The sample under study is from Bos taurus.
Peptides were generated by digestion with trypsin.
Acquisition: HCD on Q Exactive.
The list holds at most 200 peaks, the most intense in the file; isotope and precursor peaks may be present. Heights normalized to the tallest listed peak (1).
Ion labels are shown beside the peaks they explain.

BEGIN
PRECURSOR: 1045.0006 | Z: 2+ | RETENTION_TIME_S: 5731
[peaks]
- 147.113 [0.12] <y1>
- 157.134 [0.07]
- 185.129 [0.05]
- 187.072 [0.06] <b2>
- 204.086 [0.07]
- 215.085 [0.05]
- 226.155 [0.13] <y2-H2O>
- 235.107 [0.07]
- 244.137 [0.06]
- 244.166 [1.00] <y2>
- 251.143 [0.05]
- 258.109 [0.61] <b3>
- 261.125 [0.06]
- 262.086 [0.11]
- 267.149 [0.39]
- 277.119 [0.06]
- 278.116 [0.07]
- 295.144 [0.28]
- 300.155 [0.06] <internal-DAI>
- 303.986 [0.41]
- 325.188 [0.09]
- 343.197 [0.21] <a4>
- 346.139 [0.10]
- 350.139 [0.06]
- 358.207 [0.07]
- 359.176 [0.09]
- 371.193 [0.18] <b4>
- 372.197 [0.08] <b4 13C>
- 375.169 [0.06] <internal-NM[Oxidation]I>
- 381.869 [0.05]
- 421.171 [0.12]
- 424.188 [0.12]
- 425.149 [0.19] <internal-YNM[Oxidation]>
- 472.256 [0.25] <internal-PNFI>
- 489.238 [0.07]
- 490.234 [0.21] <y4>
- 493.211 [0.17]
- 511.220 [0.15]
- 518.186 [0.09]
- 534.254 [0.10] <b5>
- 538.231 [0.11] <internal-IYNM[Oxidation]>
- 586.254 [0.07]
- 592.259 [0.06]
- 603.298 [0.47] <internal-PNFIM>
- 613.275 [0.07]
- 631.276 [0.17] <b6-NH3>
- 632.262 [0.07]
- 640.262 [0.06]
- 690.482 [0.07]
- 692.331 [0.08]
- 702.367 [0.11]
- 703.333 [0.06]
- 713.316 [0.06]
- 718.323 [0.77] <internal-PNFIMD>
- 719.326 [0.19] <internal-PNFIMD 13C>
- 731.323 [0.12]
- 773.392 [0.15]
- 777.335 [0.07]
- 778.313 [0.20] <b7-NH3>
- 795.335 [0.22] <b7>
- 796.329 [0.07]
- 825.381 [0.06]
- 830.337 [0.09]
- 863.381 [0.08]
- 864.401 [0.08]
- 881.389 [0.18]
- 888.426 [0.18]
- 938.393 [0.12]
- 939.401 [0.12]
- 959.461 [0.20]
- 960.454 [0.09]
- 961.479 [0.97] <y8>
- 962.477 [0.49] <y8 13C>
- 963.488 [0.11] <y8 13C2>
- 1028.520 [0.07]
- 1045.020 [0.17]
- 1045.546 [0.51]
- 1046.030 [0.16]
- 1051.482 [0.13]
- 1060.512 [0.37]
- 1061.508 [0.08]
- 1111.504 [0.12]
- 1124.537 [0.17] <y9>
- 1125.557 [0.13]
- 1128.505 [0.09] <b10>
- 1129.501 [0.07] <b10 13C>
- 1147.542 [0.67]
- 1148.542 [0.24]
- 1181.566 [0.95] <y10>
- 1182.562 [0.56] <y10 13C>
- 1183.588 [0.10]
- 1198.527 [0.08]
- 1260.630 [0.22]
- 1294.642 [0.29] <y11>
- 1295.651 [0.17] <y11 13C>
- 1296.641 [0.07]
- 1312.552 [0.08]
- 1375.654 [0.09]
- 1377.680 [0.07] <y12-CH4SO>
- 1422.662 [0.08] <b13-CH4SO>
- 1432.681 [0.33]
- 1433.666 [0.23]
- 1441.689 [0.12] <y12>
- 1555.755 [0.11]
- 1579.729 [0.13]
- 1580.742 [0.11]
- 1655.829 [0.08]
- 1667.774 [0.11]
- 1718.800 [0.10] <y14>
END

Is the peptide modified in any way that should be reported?
Yes, this peptide has oxidation on M7.

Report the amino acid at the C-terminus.
Lysine [K].

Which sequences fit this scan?
ADAIYNM[Oxidation]IGYPNFIMDPK
Probability correct: 90%

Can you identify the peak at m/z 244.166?
The ion at m/z 244.166 is y2, corresponding to the last 2 residues (PK), charge 1+.

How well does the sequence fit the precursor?
The m/z calculates to 1044.9921, so the error is +8.1 ppm.